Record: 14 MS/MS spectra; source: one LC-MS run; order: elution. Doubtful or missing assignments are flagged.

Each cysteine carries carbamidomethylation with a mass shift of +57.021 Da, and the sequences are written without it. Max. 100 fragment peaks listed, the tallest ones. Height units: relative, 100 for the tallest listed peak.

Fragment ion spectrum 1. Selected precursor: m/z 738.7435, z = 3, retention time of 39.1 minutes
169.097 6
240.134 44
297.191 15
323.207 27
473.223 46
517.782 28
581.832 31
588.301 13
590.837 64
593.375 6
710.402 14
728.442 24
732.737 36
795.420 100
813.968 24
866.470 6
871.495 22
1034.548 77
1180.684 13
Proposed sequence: EKDSKPAKPAKPAAPPKPLED, strong, 90%
Bond coverage: 6 of 20
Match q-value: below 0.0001
Protein's organism: Pseudomonas putida
Order taken from the database: E1-K5, P6-A10, P12-A13, P15-K17, P18-D21
Peaks accounted for:
| m/z | ion |
|---|---|
| 169.10 | internal-PA |
| 240.13 | b2-H2O |
| 297.19 | internal-KPA |
| 323.21 | internal-PPK |
| 473.22 | y4 |
| 517.78 | y10++ |
| 581.83 | y11++ |
| 588.30 | b5 |
| 590.84 | b11++ |
| 593.38 | internal-PAKPAK |
| 710.40 | b14++ |
| 732.74 | precursor-H2O+++ |
| 795.42 | y7 |
| 813.97 | y16++ |
| 866.47 | y8 |
| 871.50 | b17++ |
| 1034.55 | y10 |
| 1180.68 | b11 |

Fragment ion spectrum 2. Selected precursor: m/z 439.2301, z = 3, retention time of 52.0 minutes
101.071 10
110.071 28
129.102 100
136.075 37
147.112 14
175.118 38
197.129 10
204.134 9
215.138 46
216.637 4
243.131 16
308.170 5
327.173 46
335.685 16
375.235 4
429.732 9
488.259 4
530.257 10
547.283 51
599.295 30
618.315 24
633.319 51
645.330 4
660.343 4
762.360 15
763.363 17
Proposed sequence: GLHYQVANTQGK, very strong, 99%
Bond coverage: 6 of 11
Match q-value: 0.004
Protein's organism: Pseudomonas putida
Order taken from the database: G1-H3, Y4-Q5, N8-Q10
Peaks accounted for:
| m/z | ion |
|---|---|
| 101.07 | Imm-Q |
| 110.07 | Imm-H |
| 129.10 | y1-H2O |
| 136.08 | Imm-Y |
| 147.11 | y1 |
| 204.13 | y2 |
| 308.17 | b3 |
| 530.26 | y5-NH3 |
| 547.28 | y5 |
| 599.30 | b5 |
| 618.32 | y6 |

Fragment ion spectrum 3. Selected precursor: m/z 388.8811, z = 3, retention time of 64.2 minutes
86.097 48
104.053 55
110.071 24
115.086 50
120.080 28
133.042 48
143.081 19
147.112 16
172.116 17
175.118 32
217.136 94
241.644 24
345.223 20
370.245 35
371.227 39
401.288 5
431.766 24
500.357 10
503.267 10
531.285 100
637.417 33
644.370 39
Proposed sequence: AACPQHVLLR, very strong, 99%
Bond coverage: 6 of 9
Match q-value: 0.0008
Protein's organism: Pseudomonas putida
Order taken from the database: P4-Q5
Peaks accounted for:
| m/z | ion |
|---|---|
| 86.10 | Imm-L/I |
| 110.07 | Imm-H |
| 115.09 | a2 |
| 133.04 | Imm-C(cam) |
| 143.08 | b2 |
| 175.12 | y1 |
| 401.29 | y3 |
| 431.77 | y7++ |
| 500.36 | y4 |
| 503.27 | y8-NH3++ |
| 637.42 | y5 |

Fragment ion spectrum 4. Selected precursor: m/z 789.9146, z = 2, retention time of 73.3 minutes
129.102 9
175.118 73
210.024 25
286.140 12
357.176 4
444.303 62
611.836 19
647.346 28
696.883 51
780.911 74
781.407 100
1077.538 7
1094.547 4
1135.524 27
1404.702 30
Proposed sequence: GEVAKFTTEGDLRR, strong, 90%
Bond coverage: 6 of 13
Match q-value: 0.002
Protein's organism: Pseudomonas putida
Order taken from the database: G1-E2, F6-D11, L12-R13
Peaks accounted for:
| m/z | ion |
|---|---|
| 175.12 | y1 |
| 286.14 | b3 |
| 357.18 | b4 |
| 444.30 | y3 |
| 611.84 | y10++ |
| 647.35 | y11++ |
| 696.88 | y12++ |
| 780.91 | precursor-H2O++ |
| 781.41 | precursor-NH3++ |
| 1077.54 | y9-NH3 |
| 1094.55 | y9 |
| 1135.52 | b11 |
| 1404.70 | b13 |

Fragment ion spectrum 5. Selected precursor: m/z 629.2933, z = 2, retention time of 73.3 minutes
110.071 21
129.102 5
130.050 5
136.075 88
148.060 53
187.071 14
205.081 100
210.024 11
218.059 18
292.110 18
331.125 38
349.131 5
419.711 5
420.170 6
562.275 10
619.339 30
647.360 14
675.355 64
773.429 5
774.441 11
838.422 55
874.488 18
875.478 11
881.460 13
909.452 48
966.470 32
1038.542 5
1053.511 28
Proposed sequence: RGQGYIYAGSGE, very strong, 99%
Bond coverage: 7 of 11
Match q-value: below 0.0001
Protein's organism: Pseudomonas putida
Order taken from the database: R1-Y5
Peaks accounted for:
| m/z | ion |
|---|---|
| 130.05 | y1-H2O |
| 136.08 | Imm-Y |
| 148.06 | y1 |
| 187.07 | y2-H2O |
| 205.08 | y2 |
| 292.11 | y3 |
| 331.13 | y4-H2O |
| 349.13 | y4 |
| 419.71 | b7++ |
| 420.17 | y5 |
| 562.28 | b5 |
| 647.36 | a6 |
| 675.36 | b6 |
| 838.42 | b7 |
| 881.46 | a8 |
| 909.45 | b8 |
| 966.47 | b9 |
| 1053.51 | b10 |

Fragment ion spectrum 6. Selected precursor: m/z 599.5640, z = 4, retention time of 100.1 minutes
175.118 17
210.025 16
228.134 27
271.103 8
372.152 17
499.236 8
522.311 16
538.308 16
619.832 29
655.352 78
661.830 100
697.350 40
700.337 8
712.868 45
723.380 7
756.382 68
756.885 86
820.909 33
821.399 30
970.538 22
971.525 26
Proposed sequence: VQKVTAQESDAYYQVRPLGSR, strong, 90%
Bond coverage: 8 of 20
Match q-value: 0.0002
Protein's organism: Pseudomonas putida
Order taken from the database: V1-Q2, K3-Q7, Y13-S20
Peaks accounted for:
| m/z | ion |
|---|---|
| 175.12 | y1 |
| 228.13 | b2 |
| 538.31 | y9++ |
| 619.83 | y10++ |
| 655.35 | y11++ |
| 712.87 | y12++ |
| 723.38 | y19+++ |
| 756.38 | y13++ |
| 756.89 | y13++ iso1 |
| 820.91 | y14++ |
| 971.53 | b9 |

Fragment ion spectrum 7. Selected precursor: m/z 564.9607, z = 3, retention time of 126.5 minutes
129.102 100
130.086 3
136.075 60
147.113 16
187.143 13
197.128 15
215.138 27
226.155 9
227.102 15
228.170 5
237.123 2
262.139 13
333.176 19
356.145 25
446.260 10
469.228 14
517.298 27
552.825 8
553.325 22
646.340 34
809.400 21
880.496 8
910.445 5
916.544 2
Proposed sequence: VKPEELSTYEALADK, very strong, 99%
Bond coverage: 9 of 14
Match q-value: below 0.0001
Protein's organism: Pseudomonas putida
Order taken from the database: V1-K2, P3-S7
Peaks accounted for:
| m/z | ion |
|---|---|
| 129.10 | y1-H2O |
| 130.09 | y1-NH3 |
| 136.08 | Imm-Y |
| 147.11 | y1 |
| 226.16 | internal-KP |
| 227.10 | internal-PE |
| 228.17 | b2 |
| 262.14 | y2 |
| 333.18 | y3 |
| 356.15 | internal-PEE |
| 446.26 | y4 |
| 469.23 | internal-PEEL |
| 517.30 | y5 |
| 646.34 | y6 |
| 809.40 | y7 |
| 910.45 | y8 |

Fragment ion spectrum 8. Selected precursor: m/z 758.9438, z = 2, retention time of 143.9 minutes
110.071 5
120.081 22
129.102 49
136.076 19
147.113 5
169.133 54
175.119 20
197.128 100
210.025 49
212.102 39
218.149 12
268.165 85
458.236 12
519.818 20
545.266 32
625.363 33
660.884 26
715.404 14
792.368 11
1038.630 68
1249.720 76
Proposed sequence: PVAPNPLLQANAIAK, moderate, 80% / PVAPNPLLQANALAK, very weak, 10%
Peaks accounted for for the leading candidate:
| m/z | ion |
|---|---|
| 129.10 | y1-H2O |
| 147.11 | y1 |
| 169.13 | a2 |
| 197.13 | b2 |
| 212.10 | internal-PN |
| 218.15 | y2 |
| 268.17 | b3 |
| 519.82 | y10++ |
| 625.36 | y12++ |
| 660.88 | y13++ |
| 715.40 | y7 |
| 1038.63 | y10 |
| 1249.72 | y12 |

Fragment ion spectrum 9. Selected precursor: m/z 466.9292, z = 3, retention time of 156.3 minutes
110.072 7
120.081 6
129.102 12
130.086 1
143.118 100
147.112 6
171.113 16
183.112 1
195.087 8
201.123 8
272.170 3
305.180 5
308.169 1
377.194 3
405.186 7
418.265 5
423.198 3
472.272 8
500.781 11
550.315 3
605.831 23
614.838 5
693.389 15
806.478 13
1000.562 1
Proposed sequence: GIEVGHIFQLGTK, very strong, 99%
Bond coverage: 9 of 12
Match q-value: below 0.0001
Protein's organism: Pseudomonas putida
Order taken from the database: G1-I2, F8-Q9, G11-T12
Peaks accounted for:
| m/z | ion |
|---|---|
| 110.07 | Imm-H |
| 120.08 | Imm-F |
| 129.10 | y1-H2O |
| 130.09 | y1-NH3 |
| 143.12 | a2 |
| 147.11 | y1 |
| 171.11 | b2 |
| 195.09 | internal-GH |
| 201.12 | y4-NH3++ |
| 305.18 | y3 |
| 308.17 | internal-GHI |
| 418.27 | y4 |
| 423.20 | internal-EVGH |
| 472.27 | y8++ |
| 500.78 | y9++ |
| 550.32 | y10++ |
| 605.83 | y11-H2O++ |
| 614.84 | y11++ |
| 693.39 | y6 |
| 806.48 | y7 |
| 1000.56 | y9 |

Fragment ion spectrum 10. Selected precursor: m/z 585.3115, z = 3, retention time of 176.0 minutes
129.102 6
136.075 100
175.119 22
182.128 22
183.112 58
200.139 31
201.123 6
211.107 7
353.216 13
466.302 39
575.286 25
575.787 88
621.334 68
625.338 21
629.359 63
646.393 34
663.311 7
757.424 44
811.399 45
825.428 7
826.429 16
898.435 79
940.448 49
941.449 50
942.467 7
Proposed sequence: LPLAAYQVSGEYAMIK, strong, 90%
Bond coverage: 6 of 15
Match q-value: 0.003
Protein's organism: Pseudomonas putida
Order taken from the database: L1-A5, G10-E11, Y12-K16
Peaks accounted for:
| m/z | ion |
|---|---|
| 129.10 | y1-H2O |
| 136.08 | Imm-Y |
| 353.22 | internal-PLAA |
| 466.30 | b5 |
| 625.34 | y5 |
| 629.36 | b6 |
| 757.42 | b7 |
| 811.40 | y7 |
| 898.44 | y8 |

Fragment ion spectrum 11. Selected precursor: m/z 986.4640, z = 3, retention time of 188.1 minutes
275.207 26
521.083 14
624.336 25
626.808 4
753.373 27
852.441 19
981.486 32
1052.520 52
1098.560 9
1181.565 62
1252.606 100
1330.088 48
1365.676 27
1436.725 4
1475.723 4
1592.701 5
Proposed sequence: GLKPVNWCFDCGSALAEAEVEYADKK, strong, 90%
Bond coverage: 11 of 25
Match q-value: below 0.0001
Protein's organism: Pseudomonas putida
Order taken from the database: G1-K3, P4-S13, Y22-D24
Peaks accounted for:
| m/z | ion |
|---|---|
| 275.21 | y2 |
| 624.34 | y5 |
| 626.81 | y11++ |
| 753.37 | y6 |
| 852.44 | y7 |
| 981.49 | y8 |
| 1052.52 | y9 |
| 1181.57 | y10 |
| 1252.61 | y11 |
| 1330.09 | y23++ |
| 1365.68 | y12 |
| 1436.73 | y13 |
| 1592.70 | b14 |

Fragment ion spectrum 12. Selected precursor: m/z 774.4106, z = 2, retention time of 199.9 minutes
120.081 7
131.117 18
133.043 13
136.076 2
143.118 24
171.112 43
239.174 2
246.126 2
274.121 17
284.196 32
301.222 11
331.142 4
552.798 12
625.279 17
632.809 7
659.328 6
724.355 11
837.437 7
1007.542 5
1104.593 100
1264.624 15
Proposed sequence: AVLCPGLLVSFEDK, very strong, 99%
Bond coverage: 7 of 13
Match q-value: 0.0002
Protein's organism: Pseudomonas putida
Order taken from the database: A1-V2, G6-L7, S10-K14
Peaks accounted for:
| m/z | ion |
|---|---|
| 120.08 | Imm-F |
| 133.04 | Imm-C(cam) |
| 143.12 | a2 |
| 171.11 | b2 |
| 246.13 | internal-LC-CO |
| 274.12 | internal-LC |
| 284.20 | b3 |
| 552.80 | y10++ |
| 625.28 | y5 |
| 632.81 | y11++ |
| 724.36 | y6 |
| 837.44 | y7 |
| 1007.54 | y9 |
| 1104.59 | y10 |
| 1264.62 | y11 |

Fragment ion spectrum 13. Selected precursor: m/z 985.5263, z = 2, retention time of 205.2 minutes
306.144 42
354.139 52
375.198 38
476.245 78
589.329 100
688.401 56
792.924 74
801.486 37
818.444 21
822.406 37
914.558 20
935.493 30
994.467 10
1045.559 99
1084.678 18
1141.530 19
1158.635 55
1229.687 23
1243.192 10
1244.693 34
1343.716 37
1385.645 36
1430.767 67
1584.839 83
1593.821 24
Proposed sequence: IANSPNECGLLLVLTGNGK, very strong, 99%
Bond coverage: 9 of 18
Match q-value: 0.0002
Protein's organism: Pseudomonas putida
Order taken from the database: I1-S4, P5-E7, G9-L10, G16-K19
Peaks accounted for:
| m/z | ion |
|---|---|
| 375.20 | y4 |
| 476.25 | y5 |
| 589.33 | y6 |
| 688.40 | y7 |
| 792.92 | y15++ |
| 801.49 | y8 |
| 914.56 | y9 |
| 1084.68 | y11 |
| 1244.69 | y12 |
| 1584.84 | y15 |

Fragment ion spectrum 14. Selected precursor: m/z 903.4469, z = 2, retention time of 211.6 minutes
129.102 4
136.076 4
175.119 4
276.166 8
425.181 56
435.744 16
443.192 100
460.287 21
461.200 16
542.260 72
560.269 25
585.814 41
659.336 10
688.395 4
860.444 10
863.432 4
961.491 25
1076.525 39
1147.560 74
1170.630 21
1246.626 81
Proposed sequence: (-17.03)-QFTTVVADTGDLDAITR, very strong, 99%
Bond coverage: 10 of 16
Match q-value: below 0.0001
Protein's organism: Pseudomonas putida
Order taken from the database: Q1-T4, G10-D11, L12-D13, A14-I15
Peaks accounted for:
| m/z | ion |
|---|---|
| 175.12 | y1 |
| 276.17 | y2 |
| 443.19 | b4-H2O |
| 460.29 | y4 |
| 461.20 | b4 |
| 542.26 | b5-H2O |
| 560.27 | b5 |
| 659.34 | b6 |
| 688.40 | y6 |
| 860.44 | y8 |
| 961.49 | y9 |
| 1076.53 | y10 |
| 1147.56 | y11 |
| 1246.63 | y12 |

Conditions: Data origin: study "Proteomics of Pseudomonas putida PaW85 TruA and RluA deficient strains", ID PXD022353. The specimen is from Pseudomonas putida KT2440. Recorded for this sample: strain: PaW85 (KT2440 isogenic); material: whole cells; genotype: wild type; medium: M9 glucose + casamino acids; time: mid-log phase. The digesting enzyme was trypsin. The spectra were recorded on LTQ Orbitrap XL.